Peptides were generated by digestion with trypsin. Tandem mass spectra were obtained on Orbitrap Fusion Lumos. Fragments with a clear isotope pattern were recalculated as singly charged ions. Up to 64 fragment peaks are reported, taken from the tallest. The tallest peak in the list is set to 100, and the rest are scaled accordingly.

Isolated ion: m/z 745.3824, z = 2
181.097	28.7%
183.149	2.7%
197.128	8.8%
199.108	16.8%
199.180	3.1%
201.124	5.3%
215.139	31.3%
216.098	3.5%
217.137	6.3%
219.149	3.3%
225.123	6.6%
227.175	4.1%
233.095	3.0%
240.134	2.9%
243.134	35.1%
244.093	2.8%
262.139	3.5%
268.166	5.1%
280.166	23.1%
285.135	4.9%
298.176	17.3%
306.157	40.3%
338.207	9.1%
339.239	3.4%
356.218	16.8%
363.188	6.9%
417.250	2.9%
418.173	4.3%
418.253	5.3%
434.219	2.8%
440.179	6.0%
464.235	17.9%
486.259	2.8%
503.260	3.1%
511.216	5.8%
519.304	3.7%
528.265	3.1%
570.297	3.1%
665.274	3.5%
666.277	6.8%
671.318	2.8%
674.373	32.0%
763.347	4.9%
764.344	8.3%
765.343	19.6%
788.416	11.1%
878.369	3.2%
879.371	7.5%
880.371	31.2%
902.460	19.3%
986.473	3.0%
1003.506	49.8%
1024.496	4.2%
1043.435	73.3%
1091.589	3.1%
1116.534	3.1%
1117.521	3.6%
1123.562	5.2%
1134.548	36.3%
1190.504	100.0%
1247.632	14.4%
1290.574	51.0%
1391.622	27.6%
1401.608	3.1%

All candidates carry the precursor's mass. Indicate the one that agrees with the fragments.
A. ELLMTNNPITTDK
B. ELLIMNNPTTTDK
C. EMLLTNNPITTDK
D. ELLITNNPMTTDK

ELLMTNNPITTDK, choice A. b and y ions with a match: 11 for A, 7 for B, 7 for C and 7 for D.

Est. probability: 99%
Ions assigned: a2 215.139, b2-H2O 225.123, b2 243.134, y2 262.139, b3-H2O 338.207, b3 356.218, y3 363.188, y4 464.235, int PITTD 528.265, b5-H2O 570.297, y6 674.373, y7 788.416, y8 902.460, y9-NH3 986.473, y9 1003.506, y10-H2O 1116.534, y10-NH3 1117.521, y10 1134.548, y11 1247.632